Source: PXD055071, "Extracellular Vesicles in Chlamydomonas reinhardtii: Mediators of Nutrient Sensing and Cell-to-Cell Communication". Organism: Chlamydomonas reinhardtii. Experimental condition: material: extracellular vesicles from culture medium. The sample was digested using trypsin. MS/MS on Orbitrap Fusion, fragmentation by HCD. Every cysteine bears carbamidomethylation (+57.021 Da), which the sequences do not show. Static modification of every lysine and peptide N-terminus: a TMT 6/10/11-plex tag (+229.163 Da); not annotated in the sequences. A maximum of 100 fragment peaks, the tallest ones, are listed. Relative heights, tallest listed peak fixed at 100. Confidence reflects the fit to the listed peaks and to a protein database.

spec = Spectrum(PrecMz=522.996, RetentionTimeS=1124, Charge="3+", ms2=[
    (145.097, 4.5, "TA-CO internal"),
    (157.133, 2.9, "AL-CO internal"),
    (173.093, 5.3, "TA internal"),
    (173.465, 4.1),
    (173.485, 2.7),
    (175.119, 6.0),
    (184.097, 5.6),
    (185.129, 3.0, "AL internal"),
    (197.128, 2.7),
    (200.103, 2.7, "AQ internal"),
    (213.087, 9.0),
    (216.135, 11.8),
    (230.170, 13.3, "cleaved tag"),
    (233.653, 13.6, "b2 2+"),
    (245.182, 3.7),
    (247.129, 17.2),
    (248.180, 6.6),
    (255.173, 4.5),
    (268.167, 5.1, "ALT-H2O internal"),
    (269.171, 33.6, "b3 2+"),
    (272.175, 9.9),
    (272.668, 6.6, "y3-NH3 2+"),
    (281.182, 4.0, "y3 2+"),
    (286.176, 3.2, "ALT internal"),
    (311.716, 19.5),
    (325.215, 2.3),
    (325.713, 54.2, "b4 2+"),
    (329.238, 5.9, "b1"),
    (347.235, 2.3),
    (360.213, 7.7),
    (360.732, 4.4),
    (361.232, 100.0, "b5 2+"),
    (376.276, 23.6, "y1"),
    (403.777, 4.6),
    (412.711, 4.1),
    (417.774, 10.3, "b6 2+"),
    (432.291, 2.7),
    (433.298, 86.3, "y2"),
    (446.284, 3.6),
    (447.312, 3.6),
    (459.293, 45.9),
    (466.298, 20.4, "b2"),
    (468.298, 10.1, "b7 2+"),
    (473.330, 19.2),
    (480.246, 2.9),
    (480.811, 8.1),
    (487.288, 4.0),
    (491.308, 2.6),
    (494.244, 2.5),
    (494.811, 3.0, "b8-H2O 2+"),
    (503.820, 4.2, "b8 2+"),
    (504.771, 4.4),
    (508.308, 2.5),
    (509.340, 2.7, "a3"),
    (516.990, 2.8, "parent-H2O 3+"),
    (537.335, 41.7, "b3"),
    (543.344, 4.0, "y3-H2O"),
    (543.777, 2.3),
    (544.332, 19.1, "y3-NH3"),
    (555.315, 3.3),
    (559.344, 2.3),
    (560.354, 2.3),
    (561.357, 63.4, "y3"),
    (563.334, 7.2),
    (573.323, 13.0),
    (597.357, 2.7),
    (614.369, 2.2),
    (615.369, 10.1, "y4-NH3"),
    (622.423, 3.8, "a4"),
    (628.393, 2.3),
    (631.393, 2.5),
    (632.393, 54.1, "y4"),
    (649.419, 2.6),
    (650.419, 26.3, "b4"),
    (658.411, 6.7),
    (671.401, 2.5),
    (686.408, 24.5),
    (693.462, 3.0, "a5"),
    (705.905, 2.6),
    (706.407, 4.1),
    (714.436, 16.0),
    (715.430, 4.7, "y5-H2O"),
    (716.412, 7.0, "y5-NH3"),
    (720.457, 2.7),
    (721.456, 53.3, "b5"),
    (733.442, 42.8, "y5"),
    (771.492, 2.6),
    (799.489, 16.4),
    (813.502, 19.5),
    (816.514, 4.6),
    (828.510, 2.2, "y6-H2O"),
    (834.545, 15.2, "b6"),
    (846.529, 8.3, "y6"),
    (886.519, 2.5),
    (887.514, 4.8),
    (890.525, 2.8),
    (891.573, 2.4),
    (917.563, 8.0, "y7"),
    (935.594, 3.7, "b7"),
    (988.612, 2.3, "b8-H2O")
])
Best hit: VHALALTAQGK (near certain, 99%)
Molecular formula: C65[13C]8H125N17[15N]2O18; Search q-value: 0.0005; From protein: AAA+ ATPase domain-containing protein (CHLRE_17g747247v5, A0A2K3CS49); Location: 1080-1090; Protein's organism: Chlamydomonas reinhardtii; Observed mass: 1565.966 Da